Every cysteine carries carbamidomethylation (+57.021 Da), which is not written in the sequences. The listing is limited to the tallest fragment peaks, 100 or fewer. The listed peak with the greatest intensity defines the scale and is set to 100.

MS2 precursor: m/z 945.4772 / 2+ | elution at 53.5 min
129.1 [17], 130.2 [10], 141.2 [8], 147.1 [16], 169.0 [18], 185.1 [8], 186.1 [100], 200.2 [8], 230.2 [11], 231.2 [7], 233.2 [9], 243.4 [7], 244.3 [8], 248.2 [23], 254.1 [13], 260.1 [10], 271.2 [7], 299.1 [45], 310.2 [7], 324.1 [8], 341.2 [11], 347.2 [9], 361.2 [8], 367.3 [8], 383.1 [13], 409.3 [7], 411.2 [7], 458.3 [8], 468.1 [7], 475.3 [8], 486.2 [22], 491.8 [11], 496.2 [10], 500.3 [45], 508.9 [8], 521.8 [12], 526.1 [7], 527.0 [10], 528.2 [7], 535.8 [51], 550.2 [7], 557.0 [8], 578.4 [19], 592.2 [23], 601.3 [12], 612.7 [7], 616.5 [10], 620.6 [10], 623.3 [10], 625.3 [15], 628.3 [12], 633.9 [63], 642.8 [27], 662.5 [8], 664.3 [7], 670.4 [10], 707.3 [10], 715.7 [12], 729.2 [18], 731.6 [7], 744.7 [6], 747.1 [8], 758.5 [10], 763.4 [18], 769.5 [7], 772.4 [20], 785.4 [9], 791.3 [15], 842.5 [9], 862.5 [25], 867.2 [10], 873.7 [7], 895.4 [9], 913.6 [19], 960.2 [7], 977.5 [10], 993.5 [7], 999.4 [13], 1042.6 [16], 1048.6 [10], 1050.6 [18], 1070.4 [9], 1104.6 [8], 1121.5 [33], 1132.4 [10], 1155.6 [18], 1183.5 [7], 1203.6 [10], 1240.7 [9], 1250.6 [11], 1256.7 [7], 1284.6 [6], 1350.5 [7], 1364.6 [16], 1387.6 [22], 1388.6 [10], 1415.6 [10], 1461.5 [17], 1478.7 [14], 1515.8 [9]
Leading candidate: ANLLNNEAHAITMQVTK and a sodium ion in place of a proton (+21.982 Da), position not fixed by the fragments 90%
From protein: ATP-dependent DNA helicase Q1 (RECQL, P46063)
Precursor neutral mass: 1888.940 Da
Peak labels:
- b2, 186.1
- b12-H2O(2+), 633.9
- b10(2+), 535.8
- b9(2+), 500.3
- b3, 299.1
- b12(2+), 642.8
- b8, 862.5
- y2, 248.2
- b14(2+), 772.4
- b2-NH3, 169.0
- a7, 763.4
- y1-H2O, 129.1
- y12, 1364.6
- y1, 147.1
- a10, 1042.6
- b7, 791.3
- y13, 1478.7
- b9, 999.4
- y11, 1250.6
- y2-H2O, 230.2
- y6, 707.3
- b6-NH3, 623.3
- b13, 1415.6
- b10, 1070.4
- y3, 347.2
- y4-NH3, 458.3
- y4, 475.3
- a3, 271.2
- y10(2+), 550.2
- a12, 1256.7
- b11, 1183.5
- b12, 1284.6

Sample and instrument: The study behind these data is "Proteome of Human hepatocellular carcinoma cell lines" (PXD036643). The sample material stems from Homo sapiens. Sample details: run type: fraction series; strain: HCCLM3; material: cultured cells; health: hepatocellular carcinoma; medium: DMEM with 10% fetal bovine serum; extract: whole-cell lysate tryptic peptides, high-pH reversed-phase fractionated; fraction: 5. Digest: trypsin. The instrument in this experiment was Q Exactive HF; ions were fragmented by HCD. Expect fragment mass errors of up to 0.5 m/z.